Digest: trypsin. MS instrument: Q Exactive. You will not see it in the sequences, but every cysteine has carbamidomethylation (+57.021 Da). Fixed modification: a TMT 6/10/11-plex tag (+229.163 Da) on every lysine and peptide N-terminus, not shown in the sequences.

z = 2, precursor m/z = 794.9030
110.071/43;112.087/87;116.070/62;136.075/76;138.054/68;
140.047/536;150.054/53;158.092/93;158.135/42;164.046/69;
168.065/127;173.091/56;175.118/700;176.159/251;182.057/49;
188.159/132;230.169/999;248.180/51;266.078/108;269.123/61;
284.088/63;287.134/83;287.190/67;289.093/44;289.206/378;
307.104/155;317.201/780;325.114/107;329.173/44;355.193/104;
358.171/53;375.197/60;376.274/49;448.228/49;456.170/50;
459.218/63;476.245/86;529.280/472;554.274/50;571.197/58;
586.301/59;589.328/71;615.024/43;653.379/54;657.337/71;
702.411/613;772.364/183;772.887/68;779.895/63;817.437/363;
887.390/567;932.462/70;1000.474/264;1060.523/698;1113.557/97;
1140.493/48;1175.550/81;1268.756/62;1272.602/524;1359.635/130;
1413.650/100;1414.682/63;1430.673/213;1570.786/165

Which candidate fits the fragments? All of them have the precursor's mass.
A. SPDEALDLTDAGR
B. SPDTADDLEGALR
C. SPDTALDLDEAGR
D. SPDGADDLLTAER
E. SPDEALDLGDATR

Final answer: D, SPDGADDLLTAER.

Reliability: confident
Identified fragments: [(175.118, "y1 +R"), (375.197, "y3 +AE"), (476.245, "y4 +T"), (589.328, "y5 +L"), (702.411, "y6 +L"), (817.437, "y7 +D"), (932.462, "y8 +D"), (1060.523, "y10 +GA"), (1175.550, "y11 +D"), (1272.602, "y12 +P"), (317.201, "b1 +S"), (529.280, "b3 +PD"), (586.301, "b4 +G"), (657.337, "b5 +A"), (772.364, "b6 +D"), (887.390, "b7 +D"), (1000.474, "b8 +L"), (1113.557, "b9 +L"), (1414.682, "b12 +TAE"), (158.092, "y1-NH3"), (287.134, "y2-NH3"), (358.171, "y3-NH3"), (459.218, "y4-NH3"), (289.206, "a1"), (173.091, "int(TA)"), (456.170, "int(PDGAD)"), (571.197, "int(PDGADD)"), (112.087, "imm R-NH3"), (230.169, "cleaved tag")]